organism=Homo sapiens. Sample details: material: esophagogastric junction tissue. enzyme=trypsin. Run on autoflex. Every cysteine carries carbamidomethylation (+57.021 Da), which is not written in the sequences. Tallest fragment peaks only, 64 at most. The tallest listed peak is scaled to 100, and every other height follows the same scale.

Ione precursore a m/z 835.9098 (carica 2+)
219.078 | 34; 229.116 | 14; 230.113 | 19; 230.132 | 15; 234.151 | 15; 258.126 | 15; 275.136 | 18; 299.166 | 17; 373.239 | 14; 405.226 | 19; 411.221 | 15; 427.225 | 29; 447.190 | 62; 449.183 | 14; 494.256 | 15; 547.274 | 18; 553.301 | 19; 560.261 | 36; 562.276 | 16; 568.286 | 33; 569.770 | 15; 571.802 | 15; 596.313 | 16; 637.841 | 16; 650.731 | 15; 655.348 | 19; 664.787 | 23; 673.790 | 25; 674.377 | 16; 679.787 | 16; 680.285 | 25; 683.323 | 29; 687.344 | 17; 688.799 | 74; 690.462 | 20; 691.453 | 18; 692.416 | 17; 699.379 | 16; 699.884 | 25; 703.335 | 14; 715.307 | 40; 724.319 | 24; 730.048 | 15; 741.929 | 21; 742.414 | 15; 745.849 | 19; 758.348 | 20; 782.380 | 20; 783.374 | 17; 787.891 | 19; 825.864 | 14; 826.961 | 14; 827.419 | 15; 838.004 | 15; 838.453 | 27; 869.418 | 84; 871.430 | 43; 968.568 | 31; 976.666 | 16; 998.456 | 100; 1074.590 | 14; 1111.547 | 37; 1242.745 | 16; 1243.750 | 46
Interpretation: SMIDLLESVDYMVR (99%)
Mods: none; Calculated monoisotopic mass: 1669.8055 Da; Precursor mass error: -0.3 ppm; Intensity explained: 36%; Cleavages seen: 9 of 13; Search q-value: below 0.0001; From protein: Intermembrane lipid transfer protein VPS13C (VPS13C, Q709C8); Specificity: one end was not made by the enzyme
Fragment matches: 405.226 y3; 568.286 y4; 683.323 y5; 782.380 y6; 869.418 y7; 998.456 y8; 1111.547 y9; 219.078 b2; 447.190 b4; 560.261 b5; 547.274 y9-H2O(2+); 783.374 y13-H2O(2+); 655.348 b6-H2O; 871.430 b8-H2O